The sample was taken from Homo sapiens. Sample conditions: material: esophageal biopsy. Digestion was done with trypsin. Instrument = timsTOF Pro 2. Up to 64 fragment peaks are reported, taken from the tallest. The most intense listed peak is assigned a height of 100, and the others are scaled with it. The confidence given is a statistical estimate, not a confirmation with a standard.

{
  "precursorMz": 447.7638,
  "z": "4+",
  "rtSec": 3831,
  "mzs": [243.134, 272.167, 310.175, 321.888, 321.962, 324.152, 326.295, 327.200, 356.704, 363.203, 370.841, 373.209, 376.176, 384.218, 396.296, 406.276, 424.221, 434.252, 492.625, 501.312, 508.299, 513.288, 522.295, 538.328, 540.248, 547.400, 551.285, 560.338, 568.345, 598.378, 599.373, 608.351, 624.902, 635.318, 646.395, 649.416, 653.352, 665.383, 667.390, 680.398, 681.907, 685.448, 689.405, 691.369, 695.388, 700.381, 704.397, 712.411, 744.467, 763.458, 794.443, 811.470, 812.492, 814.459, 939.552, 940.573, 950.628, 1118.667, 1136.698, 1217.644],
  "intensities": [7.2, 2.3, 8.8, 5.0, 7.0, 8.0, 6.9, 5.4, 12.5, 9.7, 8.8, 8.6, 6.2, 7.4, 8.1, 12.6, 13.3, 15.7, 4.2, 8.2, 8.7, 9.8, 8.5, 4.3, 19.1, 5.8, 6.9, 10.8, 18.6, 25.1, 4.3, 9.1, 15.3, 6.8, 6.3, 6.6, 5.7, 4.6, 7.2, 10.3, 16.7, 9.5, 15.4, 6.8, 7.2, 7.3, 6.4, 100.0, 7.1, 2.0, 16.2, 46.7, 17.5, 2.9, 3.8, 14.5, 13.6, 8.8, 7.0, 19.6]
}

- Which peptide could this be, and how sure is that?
  LEAPELPVKVNPTKPR
Reliability: 0.99

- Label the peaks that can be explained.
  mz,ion
243.13,b2
272.17,y2
327.20,internal-PTK
356.70,y6²⁺
501.31,y4
568.35,y10²⁺
598.38,y5
624.90,y11²⁺
653.35,b6
680.40,y12-H2O²⁺
689.41,y12²⁺
695.39,y6-NH3
712.41,y6
794.44,y7-NH3
811.47,y7
1118.67,y10-NH3

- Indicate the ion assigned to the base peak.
  For m/z 712.411, the assignment is y6: the last 6 residues (NPTKPR), charge 1+.

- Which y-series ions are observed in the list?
  y2, y4, y5, y6, y7, y10, y11 and y12.

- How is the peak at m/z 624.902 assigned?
  The ion y11²⁺ accounts for m/z 624.902: the last 11 residues (LPVKVNPTKPR), charge 2+.